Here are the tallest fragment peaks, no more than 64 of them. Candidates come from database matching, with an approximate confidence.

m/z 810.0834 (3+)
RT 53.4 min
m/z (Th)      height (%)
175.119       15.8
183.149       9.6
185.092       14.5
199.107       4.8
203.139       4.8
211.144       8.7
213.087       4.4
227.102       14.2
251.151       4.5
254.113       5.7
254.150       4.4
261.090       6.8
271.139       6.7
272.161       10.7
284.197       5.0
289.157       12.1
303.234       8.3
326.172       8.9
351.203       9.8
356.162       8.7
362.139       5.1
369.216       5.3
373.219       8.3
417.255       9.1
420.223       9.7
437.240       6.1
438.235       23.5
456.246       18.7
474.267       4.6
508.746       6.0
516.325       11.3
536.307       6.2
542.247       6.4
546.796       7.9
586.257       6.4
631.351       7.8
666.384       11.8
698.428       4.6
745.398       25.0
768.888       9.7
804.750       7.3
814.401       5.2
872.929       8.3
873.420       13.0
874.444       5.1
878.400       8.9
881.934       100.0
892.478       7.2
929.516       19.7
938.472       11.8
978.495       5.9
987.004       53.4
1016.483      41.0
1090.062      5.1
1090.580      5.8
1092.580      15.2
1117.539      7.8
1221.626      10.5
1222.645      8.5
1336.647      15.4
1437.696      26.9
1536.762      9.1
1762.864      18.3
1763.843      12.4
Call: SPSK[Propionyl]PLPEVTDEYK[Propionyl]NDVKNR
How sure: probable, 90%
Modifications: propionylation on K4 and propionylation on K14
Formula: C106H170N28O37
Mass error: +0.1 ppm
Share of listed intensity explained: 75%
Taxon: Homo sapiens
Measured neutral mass: 2427.228 Da
Fragment assignments:
- 175.119: y1
- 289.157: y2
- 417.255: y3
- 516.325: y4
- 631.351: y5
- 745.398: y6
- 929.516: y7
- 1221.626: y9
- 1437.696: y11
- 1536.762: y12
- 768.888: y12(2+)
- 1762.864: y14
- 881.934: y14(2+)
- 938.472: y15(2+)
- 987.004: y16(2+)
- 185.092: b2
- 456.246: b4
- 666.384: b6
- 892.478: b8
- 1092.580: b10
- 546.796: b10(2+)
- 1336.647: b12
- 872.929: y14-H2O(2+)
- 873.420: y14-NH3(2+)
- 978.495: y16-NH3(2+)
- 254.113: b3-H2O
- 438.235: b4-H2O
- 373.219: b7-H2O(2+)
- 183.149: internal PL-CO
- 199.107: internal PE-CO
- 211.144: internal PL
- 227.102: internal PE
- 254.150: internal SK[Propionyl]-H2O
- 272.161: internal SK[Propionyl]
- 326.172: internal PEV
- 351.203: internal PSK[Propionyl]-H2O
- 369.216: internal PSK[Propionyl]
- 437.240: internal PLPE
- 536.307: internal PLPEV
- 542.247: internal PEVTD

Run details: Taxonomy: Homo sapiens. Conditions of this sample: strain: U2OS; material: cells (histone gel bands from total extract). The proteins underwent trypsin digestion. Acquired on Q Exactive HF with HCD.